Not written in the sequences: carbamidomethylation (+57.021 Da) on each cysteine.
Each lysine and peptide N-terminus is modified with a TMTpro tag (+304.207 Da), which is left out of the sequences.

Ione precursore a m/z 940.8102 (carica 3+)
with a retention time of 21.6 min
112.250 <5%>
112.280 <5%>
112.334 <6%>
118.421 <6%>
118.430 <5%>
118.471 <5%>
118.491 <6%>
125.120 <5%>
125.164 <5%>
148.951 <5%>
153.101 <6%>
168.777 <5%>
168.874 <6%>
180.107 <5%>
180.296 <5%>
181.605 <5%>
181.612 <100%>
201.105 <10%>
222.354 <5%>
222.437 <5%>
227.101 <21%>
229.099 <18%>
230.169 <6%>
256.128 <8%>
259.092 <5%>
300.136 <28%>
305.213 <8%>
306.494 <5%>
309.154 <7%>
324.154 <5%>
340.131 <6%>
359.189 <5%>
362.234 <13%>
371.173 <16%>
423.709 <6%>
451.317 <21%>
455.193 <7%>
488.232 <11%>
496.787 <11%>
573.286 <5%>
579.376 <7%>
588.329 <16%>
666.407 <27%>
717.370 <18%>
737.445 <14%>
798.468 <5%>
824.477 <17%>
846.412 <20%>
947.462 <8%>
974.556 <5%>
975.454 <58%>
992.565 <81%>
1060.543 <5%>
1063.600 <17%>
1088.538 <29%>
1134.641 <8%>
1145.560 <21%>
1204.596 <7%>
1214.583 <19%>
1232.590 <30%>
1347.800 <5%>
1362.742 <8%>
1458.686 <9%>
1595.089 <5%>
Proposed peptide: GPEEEEIGSPEPMAAPASASQK, 0.99
PTMs: only the fixed ones | Formula: C108[13C]14H196N26[15N]4O43S | Theoretical neutral mass: 2819.4144 Da | Error: -2.0 ppm | Precursor neutral mass: 2819.409 Da | Residues whose order the peaks leave open: P2-E3, P10-E11, P12-M13, P16-A17
Peak labels:
201.105: PM-CO internal
227.101: PE internal
229.099: PM internal
256.128: PAS internal
259.092: EE internal
300.136: PMA internal
305.213: whole tag
324.154: PEP internal
362.234: b1
371.173: PMAA internal
451.317: y1
455.193: PEPM internal
496.787: y7^2+
579.376: y2
588.329: b3
666.407: y3
717.370: b4
737.445: y4
824.477: y5
846.412: b5
947.462: a6
974.556: y7-H2O
975.454: b6
992.565: y7
1060.543: a7
1063.600: y8
1088.538: b7
1134.641: y9
1145.560: b8
1204.596: a9
1214.583: b9-H2O
1232.590: b9
1362.742: y11
1458.686: b11

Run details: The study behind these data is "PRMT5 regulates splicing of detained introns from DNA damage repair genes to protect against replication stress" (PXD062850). Organism: Homo sapiens. The sample: material: Merkel cell carcinoma cells. The digest was prepared with trypsin. The mass spectrometer used was Orbitrap Eclipse, with HCD as the fragmentation method.